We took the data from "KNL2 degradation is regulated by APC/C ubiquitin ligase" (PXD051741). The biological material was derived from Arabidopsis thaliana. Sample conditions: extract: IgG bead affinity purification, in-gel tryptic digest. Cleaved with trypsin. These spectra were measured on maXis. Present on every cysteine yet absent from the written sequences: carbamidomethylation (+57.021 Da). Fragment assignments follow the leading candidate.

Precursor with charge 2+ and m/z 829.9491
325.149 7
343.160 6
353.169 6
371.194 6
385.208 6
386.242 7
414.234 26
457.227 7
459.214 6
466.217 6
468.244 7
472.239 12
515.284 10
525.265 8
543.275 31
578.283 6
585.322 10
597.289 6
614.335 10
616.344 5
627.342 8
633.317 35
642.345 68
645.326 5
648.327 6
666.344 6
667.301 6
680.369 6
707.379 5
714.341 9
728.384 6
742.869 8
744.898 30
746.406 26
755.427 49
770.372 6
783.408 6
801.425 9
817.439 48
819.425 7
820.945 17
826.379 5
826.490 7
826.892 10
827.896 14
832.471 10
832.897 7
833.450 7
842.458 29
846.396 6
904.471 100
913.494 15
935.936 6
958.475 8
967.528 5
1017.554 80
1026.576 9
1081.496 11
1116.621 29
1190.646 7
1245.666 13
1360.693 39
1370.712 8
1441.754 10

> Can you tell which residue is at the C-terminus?
Lysine, K.

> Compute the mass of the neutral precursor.
1657.884 Da [(m/z − 1.00728) × 2].

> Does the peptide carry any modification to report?
No reportable modification.

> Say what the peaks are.
a4	386.242
b4	414.234
int. DEVL	457.227
int. KDEV	472.239
a5	515.284
b5-H2O	525.265
b5	543.275
y12-H2O 2+	614.335
y6	633.317
b6	642.345
y7-H2O	728.384
y14 2+	744.898
y7	746.406
b7	755.427
y8	817.439
precursor-H2O 2+	820.945
b8	842.458
y9	904.471
b9	913.494
y10	1017.554
b10	1026.576
y11	1116.621
y12	1245.666
y13	1360.693
b13	1370.712
b14	1441.754

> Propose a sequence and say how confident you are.
GLKDEVLSALSQEAAK (prob. 0.99)

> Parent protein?
Glucose-6-phosphate 1-dehydrogenase 2, chloroplastic (G6PD2, Q9FY99), residues 82 to 97 (not unique: other genes encoding it, 1).

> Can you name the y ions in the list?
y6, y7, y8, y9, y10, y11, y12, y13 and y14.

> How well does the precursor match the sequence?
Taking 829.9516 as the calculated m/z, the error equals -3.0 ppm.

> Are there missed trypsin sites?
1 skipped, after K3.